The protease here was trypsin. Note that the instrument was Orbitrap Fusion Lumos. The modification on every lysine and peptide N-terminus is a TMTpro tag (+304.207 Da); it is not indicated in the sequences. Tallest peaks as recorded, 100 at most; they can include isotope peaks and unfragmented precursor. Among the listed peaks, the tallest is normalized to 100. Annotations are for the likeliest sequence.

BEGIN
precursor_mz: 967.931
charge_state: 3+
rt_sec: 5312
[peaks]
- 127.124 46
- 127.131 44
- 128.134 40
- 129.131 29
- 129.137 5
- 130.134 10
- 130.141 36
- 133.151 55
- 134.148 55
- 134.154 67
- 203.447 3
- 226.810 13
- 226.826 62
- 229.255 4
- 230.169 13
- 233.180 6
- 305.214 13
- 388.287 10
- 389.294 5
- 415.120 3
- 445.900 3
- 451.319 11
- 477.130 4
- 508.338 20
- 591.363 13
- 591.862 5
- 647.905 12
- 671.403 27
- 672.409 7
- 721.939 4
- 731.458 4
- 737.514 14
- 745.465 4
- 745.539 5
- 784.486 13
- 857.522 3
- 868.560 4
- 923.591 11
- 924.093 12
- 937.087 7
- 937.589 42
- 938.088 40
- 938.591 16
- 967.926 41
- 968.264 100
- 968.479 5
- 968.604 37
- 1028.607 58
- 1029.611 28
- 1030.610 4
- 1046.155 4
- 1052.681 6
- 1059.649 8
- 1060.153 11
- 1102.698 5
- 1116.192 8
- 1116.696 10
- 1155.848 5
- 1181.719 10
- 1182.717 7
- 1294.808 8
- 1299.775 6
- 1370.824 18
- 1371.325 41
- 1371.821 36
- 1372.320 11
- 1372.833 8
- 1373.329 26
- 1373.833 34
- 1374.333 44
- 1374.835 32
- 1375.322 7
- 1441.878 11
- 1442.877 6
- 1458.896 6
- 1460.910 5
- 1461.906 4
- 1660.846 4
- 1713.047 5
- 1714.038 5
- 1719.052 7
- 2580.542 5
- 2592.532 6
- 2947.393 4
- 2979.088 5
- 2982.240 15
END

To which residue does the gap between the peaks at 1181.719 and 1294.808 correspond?
The gap equals 113.089 and corresponds to leucine or isoleucine (L/I), which has a residue mass of 113.084.

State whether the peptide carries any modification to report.
No modifications to list.

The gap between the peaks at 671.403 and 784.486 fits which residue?
The gap amounts to 113.083; the matching residue is leucine or isoleucine (L/I) at residue mass 113.084.

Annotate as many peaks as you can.
tag reporter = 127.124, tag reporter = 127.131, tag reporter = 128.134, tag reporter = 129.131, tag reporter = 129.137, tag reporter = 130.134, tag reporter = 130.141, tag reporter = 133.151, tag reporter = 134.148, tag reporter = 134.154, tag ion = 305.214, y1 = 451.319, y2 = 508.338, b5²⁺ = 591.363, b5²⁺ M+1 = 591.862, b6²⁺ = 647.905, y3 = 671.403, y3 M+1 = 672.409, b1 = 737.514, y4 = 784.486, b2 = 868.560, b8²⁺ = 937.589, b8²⁺ M+1 = 938.088, b8²⁺ M+2 = 938.591, precursor³⁺ = 967.926, precursor³⁺ M+1 = 968.264, precursor³⁺ M+2 = 968.604, y6 = 1028.607, y6 M+1 = 1029.611, y6 M+2 = 1030.610, b4 = 1052.681, b10²⁺ = 1059.649, b10²⁺ M+1 = 1060.153, b11²⁺ = 1116.192, b11²⁺ M+1 = 1116.696, b5 = 1181.719, b5 M+1 = 1182.717, b6 = 1294.808, b7 = 1441.878, b7 M+1 = 1442.877, y7 = 1460.910, y7 M+1 = 1461.906

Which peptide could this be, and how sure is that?
KMALELFKPFIYGK, 0.99

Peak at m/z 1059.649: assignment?
The peak at m/z 1059.649 belongs to b10²⁺, i.e. the first 10 residues (KMALELFKPF), charge 2+.

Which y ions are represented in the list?
y1, y2, y3, y4, y6 and y7.